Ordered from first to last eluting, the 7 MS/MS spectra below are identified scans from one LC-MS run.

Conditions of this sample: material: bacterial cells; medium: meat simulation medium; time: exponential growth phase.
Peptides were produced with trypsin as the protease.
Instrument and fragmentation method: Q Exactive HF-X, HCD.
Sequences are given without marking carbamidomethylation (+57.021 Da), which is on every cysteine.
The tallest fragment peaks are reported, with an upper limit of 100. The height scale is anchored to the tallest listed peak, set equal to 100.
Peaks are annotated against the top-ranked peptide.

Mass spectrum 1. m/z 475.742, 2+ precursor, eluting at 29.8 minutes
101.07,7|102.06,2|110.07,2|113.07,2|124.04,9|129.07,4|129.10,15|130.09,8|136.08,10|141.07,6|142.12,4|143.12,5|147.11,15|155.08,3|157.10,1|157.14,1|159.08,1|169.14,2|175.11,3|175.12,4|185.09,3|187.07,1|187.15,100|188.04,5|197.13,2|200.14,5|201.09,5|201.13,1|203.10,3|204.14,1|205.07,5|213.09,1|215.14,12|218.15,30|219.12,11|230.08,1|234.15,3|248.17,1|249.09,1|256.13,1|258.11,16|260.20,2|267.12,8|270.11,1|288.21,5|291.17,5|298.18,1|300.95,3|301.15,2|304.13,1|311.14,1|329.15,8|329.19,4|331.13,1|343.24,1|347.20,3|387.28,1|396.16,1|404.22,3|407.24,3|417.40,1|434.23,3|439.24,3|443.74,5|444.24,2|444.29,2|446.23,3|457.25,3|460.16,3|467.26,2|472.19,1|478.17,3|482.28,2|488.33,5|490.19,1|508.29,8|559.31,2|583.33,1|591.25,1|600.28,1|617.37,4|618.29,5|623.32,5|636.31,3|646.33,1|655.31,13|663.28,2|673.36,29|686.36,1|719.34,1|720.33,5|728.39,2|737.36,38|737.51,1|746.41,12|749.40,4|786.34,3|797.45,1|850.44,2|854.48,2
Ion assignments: 288.21 y2 +IR; 387.28 y3 +V; 488.33 y4 +T; 617.37 y5 +E; 746.41 y6 +E; 205.07 b2 +GM(ox); 663.28 b6; 141.07 b2-CH4SO; 270.11 b3-CH4SO; 443.74 prec-CH4SO^2; 102.06 immonium E
Ranked matches:
1. GM(ox)EETVIR - 90%
Modifications: oxidation on M2 | Observed mass: 949.469 Da | Residues whose order the peaks leave open: G1-M2, I7-R8
Further peaks fit a co-eluting peptide: TINDTM(ox)LK (2+), giving 147.11 y1; 215.14 b2; 260.20 y2; 329.19 b3; 407.24 y3; 508.29 y4; 623.32 y5; 737.36 y6

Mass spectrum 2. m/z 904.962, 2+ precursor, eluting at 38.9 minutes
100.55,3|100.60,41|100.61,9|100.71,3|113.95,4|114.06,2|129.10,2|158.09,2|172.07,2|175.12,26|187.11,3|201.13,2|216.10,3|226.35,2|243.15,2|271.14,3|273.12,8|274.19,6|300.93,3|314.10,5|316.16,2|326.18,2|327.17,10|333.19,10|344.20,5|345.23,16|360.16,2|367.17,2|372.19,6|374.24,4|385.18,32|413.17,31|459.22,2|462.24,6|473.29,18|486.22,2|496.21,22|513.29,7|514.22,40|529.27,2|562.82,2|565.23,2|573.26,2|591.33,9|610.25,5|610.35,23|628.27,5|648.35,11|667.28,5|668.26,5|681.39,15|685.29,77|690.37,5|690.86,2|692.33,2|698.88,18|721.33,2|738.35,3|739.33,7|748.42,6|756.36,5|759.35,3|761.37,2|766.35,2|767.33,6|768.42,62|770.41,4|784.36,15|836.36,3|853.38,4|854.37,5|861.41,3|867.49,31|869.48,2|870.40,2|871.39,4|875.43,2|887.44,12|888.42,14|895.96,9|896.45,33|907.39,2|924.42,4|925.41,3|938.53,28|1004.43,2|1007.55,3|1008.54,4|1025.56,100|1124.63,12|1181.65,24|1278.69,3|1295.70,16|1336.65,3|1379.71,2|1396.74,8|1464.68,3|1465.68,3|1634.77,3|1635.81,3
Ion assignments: 175.12 y1 +R; 274.19 y2 +V; 345.23 y3 +A; 473.29 y4 +Q; 610.35 y5 +H; 681.39 y6 +A; 768.42 y7 +S; 867.49 y8 +V; 938.53 y9 +A; 1025.56 y10 +S; 513.29 y10^2; 1124.63 y11 +V; 562.82 y11^2; 1181.65 y12 +G; 591.33 y12^2; 1295.70 y13 +N; 648.35 y13^2; 1396.74 y14 +T; 698.88 y14^2; 748.42 y15^2 +V; 314.10 b3 +(pyro)-QSD; 413.17 b4 +V; 514.22 b5 +T; 628.27 b6 +N; 685.29 b7 +G; 784.36 b8 +V; 871.39 b9 +S; 158.09 y1-NH3; 1007.55 y10-H2O; 1008.54 y10-NH3; 1379.71 y14-NH3; 496.21 b5-H2O; 610.25 b6-H2O; 667.28 b7-H2O; 668.26 b7-NH3; 766.35 b8-H2O; 767.33 b8-NH3; 853.38 b9-H2O; 854.37 b9-NH3; 924.42 b10-H2O; 385.18 a4; 486.22 a5; 756.36 a8; 895.96 prec-H2O^2; 896.45 prec-NH3^2; 172.07 int NG; 187.11 int VS; 201.13 int VT; 216.10 int TN; 271.14 int NGV; 273.12 int TNG; 372.19 int VTNG
Ranked matches:
1. (pyro)-QSDVTNGVSAVSAHQAVR - 99%
Modifications: cyclisation to pyroglutamate on the N-terminus | Observed mass: 1807.909 Da | Residues whose order the peaks leave open: Q1-D3

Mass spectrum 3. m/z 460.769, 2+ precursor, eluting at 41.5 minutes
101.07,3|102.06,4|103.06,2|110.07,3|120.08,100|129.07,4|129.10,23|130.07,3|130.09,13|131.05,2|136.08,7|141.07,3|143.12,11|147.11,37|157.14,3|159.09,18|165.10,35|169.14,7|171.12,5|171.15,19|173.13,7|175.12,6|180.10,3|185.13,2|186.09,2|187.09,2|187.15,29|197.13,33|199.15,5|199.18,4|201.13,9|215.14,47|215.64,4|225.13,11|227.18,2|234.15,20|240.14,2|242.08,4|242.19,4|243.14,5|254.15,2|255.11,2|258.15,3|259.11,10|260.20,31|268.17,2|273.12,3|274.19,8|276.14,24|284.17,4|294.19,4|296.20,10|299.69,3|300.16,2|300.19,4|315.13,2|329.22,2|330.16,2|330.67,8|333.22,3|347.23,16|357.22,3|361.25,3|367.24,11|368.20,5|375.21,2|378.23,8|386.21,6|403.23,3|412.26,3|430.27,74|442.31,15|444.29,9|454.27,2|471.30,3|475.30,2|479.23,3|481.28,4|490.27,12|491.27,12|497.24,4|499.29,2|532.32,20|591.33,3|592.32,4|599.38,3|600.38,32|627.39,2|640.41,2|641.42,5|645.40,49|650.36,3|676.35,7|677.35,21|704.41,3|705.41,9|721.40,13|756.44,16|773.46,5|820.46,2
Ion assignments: 147.11 y1 +K; 260.20 y2 +I; 361.25 y3 +T; 475.30 y4 +N; 532.32 y5 +G; 645.40 y6 +L; 773.46 y7 +Q; 276.14 b2 +FQ; 129.10 y1-H2O; 130.09 y1-NH3; 242.19 y2-H2O; 258.15 y5-NH3^2; 627.39 y6-H2O; 756.44 y7-NH3; 378.23 y7-H2O^2; 259.11 b2-NH3; 255.11 int GNT-H2O; 273.12 int GNT; 386.21 int LGNT; 101.07 immonium Q; 120.08 immonium F
Ranked matches:
1. FQLGNTIK - 99%
Modifications: none | Observed mass: 919.523 Da | Residues whose order the peaks leave open: none

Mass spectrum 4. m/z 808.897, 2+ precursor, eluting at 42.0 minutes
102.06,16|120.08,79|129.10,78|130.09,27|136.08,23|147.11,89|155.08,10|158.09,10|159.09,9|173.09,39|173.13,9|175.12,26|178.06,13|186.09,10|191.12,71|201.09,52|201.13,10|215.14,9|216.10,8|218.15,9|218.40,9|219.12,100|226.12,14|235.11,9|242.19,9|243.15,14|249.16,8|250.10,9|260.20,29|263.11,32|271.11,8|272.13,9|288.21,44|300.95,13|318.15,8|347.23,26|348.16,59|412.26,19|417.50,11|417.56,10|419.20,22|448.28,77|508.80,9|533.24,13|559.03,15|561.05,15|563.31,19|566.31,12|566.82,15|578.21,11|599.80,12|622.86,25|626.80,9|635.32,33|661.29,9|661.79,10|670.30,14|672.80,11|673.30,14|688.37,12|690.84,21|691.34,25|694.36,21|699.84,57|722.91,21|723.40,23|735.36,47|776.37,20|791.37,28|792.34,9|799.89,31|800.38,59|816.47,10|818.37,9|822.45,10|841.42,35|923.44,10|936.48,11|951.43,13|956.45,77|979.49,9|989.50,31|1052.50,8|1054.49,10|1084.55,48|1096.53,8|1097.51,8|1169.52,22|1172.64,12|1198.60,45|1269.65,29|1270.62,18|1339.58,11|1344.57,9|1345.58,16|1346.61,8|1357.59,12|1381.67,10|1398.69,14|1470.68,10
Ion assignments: 147.11 y1 +K; 260.20 y2 +I; 347.23 y3 +S; 448.28 y4 +T; 563.31 y5 +D; 694.36 y6 +M; 841.42 y7 +F; 956.45 y8 +D; 1084.55 y9 +K; 1198.60 y10 +N; 599.80 y10^2; 635.32 y11^2 +A; 699.84 y12^2 +E; 735.36 y13^2 +A; 219.12 b2 +FA; 348.16 b3 +E; 419.20 b4 +A; 533.24 b5 +N; 776.37 b7 +KD; 923.44 b8 +F; 1054.49 b9 +M; 1169.52 b10 +D; 1357.59 b12 +TS; 1470.68 b13 +I; 129.10 y1-H2O; 130.09 y1-NH3; 242.19 y2-H2O; 690.84 y12-H2O^2; 1339.58 b12-H2O; 670.30 b12-H2O^2; 191.12 a2; 799.89 prec-H2O^2; 800.38 prec-NH3^2; 158.09 int AN-CO; 173.09 int AE-CO; 173.13 int SI-CO; 186.09 int AN; 201.09 int AE; 201.13 int SI; 243.15 int NK; 272.13 int AEA; 102.06 immonium E; 120.08 immonium F; 691.34 y12-H2O^2 M+1
Ranked matches:
1. FAEANKDFMDTSIK - 99%
Modifications: none | Observed mass: 1615.779 Da | Residues whose order the peaks leave open: none

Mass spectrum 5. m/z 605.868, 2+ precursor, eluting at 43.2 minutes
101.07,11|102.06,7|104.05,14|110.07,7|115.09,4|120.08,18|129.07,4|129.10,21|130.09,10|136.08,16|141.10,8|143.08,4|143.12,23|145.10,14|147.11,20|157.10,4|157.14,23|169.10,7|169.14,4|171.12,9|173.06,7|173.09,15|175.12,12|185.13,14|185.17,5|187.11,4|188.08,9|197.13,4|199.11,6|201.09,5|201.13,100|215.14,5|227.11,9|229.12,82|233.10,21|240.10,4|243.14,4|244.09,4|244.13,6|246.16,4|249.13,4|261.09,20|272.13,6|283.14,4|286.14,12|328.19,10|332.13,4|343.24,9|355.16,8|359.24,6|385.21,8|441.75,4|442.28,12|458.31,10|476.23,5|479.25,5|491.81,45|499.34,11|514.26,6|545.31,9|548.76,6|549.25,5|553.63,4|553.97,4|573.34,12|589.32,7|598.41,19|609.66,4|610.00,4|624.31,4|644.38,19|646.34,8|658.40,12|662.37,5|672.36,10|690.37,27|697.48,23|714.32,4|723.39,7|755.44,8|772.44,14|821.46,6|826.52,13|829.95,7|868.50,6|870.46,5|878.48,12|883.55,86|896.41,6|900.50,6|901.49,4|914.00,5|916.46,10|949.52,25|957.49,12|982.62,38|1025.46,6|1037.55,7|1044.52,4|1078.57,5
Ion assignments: 147.11 y1 +K; 343.24 y3 +PV; 499.34 y4 +R; 598.41 y5 +V; 697.48 y6 +V; 826.52 y7 +E; 883.55 y8 +G; 442.28 y8^2; 982.62 y9 +V; 491.81 y9^2; 229.12 b2 +DI; 328.19 b3 +V; 385.21 b4 +G; 514.26 b5 +E; 868.50 b8 +VVR; 129.10 y1-H2O; 130.09 y1-NH3; 201.13 a2; 157.10 int VG; 169.14 int PV-CO; 197.13 int PV; 286.14 int VGE; 102.06 immonium E
Ranked matches:
1. DIVGEVVRPVK - 99%
Modifications: none | Observed mass: 1209.721 Da | Residues whose order the peaks leave open: D1-I2, P9-V10

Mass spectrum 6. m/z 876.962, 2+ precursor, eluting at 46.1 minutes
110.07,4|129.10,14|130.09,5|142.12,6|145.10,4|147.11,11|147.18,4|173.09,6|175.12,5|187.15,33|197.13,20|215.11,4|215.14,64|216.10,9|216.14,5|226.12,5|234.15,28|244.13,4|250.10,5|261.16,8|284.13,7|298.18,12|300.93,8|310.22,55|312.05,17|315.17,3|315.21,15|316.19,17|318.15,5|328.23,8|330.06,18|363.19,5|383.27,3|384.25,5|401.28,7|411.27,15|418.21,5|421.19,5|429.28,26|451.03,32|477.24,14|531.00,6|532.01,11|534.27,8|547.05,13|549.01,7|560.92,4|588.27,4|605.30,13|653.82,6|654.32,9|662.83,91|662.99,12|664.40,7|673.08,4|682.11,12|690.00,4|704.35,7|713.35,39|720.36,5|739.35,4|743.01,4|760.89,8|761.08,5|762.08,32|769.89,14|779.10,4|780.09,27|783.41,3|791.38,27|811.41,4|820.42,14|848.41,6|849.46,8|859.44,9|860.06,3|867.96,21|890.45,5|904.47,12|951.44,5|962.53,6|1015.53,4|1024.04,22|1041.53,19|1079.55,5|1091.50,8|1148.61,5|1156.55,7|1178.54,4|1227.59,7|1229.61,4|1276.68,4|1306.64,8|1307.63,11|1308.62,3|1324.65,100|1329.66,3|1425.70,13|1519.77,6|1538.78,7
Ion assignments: 147.11 y1 +K; 234.15 y2 +S; 363.19 y3 +E; 477.24 y4 +N; 605.30 y5 +Q; 791.38 y6 +W; 904.47 y7 +L; 1041.53 y8 +H; 1156.55 y9 +D; 1227.59 y10 +A; 1324.65 y11 +P; 662.83 y11^2; 1425.70 y12 +T; 713.35 y12^2; 1538.78 y13 +L; 769.89 y13^2; 820.42 y14^2 +T; 215.14 b2 +IT; 328.23 b3 +L; 429.28 b4 +T; 849.46 b8; 1276.68 b11 +LWQ; 1519.77 b13 +NE; 129.10 y1-H2O; 130.09 y1-NH3; 216.14 y2-H2O; 588.27 y5-NH3; 1306.64 y11-H2O; 653.82 y11-H2O^2; 654.32 y11-NH3^2; 704.35 y12-H2O^2; 760.89 y13-H2O^2; 811.41 y14-H2O^2; 197.13 b2-H2O; 310.22 b3-H2O; 411.27 b4-H2O; 187.15 a2; 401.28 a4; 867.96 prec-H2O^2; 284.13 int PAD; 298.18 int TLT-H2O; 316.19 int TLT; 421.19 int PADH; 534.27 int PADHL; 720.36 int PADHLW; 110.07 immonium H; 1307.63 y11-H2O M+1
Ranked matches:
1. ITLTPADHLWQNESK - 99%
Modifications: none | Observed mass: 1751.909 Da | Residues whose order the peaks leave open: none

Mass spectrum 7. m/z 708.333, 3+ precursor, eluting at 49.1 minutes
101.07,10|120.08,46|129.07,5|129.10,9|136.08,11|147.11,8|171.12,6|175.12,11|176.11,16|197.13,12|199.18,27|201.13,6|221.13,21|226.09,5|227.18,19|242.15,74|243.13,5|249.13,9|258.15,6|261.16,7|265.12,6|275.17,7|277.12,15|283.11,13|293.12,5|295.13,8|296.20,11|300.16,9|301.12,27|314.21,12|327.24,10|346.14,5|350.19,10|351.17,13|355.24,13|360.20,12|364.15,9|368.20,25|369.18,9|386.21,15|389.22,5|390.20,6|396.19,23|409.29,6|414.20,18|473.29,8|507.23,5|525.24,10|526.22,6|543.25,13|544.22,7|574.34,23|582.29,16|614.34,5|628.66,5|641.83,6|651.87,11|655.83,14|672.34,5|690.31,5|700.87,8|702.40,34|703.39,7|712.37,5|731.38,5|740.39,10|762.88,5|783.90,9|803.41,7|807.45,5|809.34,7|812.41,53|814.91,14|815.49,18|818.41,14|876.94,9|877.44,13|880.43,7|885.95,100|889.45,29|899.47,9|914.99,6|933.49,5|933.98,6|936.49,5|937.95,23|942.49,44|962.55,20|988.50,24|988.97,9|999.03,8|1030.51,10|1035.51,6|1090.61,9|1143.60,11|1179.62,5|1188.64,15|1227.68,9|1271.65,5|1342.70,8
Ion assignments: 175.12 y1 +R; 807.45 y6; 936.49 y7 +E; 1179.62 y9 +DK; 814.91 y13^2; 880.43 y14^2 +M; 937.95 y15^2 +D; 249.13 b2 +FT; 364.15 b3 +D; 762.88 y12-NH3^2; 346.14 b3-H2O; 221.13 a2; 101.07 immonium Q; 120.08 immonium F; 136.08 immonium Y
Ranked matches:
1. FTDMSQAYDKEYQEIVR - 90%
Modifications: none | Observed mass: 2121.977 Da | Residues whose order the peaks leave open: F1-T2, S5-Y8, D9-K10, Y12-V16
Further peaks fit a co-eluting peptide: GALLFGSHDHQFIQTIANR (3+), giving 129.07 b2; 242.15 b3; 355.24 b4; 360.20 y3; 473.29 y4; 574.34 y5; 702.40 y6; 962.55 y8; 1035.51 b10; 1090.61 y9; 1227.68 y10; 1342.70 y11